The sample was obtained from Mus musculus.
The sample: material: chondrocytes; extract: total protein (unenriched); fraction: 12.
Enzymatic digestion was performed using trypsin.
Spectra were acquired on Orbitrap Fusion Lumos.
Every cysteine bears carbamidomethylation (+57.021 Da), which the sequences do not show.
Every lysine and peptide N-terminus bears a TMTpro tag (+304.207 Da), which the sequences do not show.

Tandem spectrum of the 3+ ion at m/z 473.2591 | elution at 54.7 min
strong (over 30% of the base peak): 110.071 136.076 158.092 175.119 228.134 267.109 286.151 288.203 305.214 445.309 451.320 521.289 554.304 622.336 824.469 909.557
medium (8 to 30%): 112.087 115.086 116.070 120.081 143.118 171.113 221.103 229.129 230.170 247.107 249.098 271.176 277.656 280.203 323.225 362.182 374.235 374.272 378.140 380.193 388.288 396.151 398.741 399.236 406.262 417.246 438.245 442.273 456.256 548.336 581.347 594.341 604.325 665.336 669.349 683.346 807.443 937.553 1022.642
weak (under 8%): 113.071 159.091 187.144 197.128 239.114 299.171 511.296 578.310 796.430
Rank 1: TDTLEHELR, 99%
PTMs: only the fixed ones | Theoretical neutral mass: 1416.7533 Da | Mass error: +1.5 ppm | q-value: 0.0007 | Observed mass: 1416.755 Da
Explained peaks: y1 175.119, tag ion 305.214, b2 521.289, immonium H 110.071, y1-NH3 158.092, y2 288.203, y4 554.304, b3 622.336, y5 683.346, y3 417.246, y2-NH3 271.176, y4++ 277.656, b1 406.262, y5-H2O 665.336, y3-H2O 399.236, b3-H2O 604.325, immonium R-NH3 112.087, internal EHE 396.151, internal EHE-H2O 378.140, a3 594.341, internal LEH 380.193, internal LEH-H2O 362.182, y6 796.430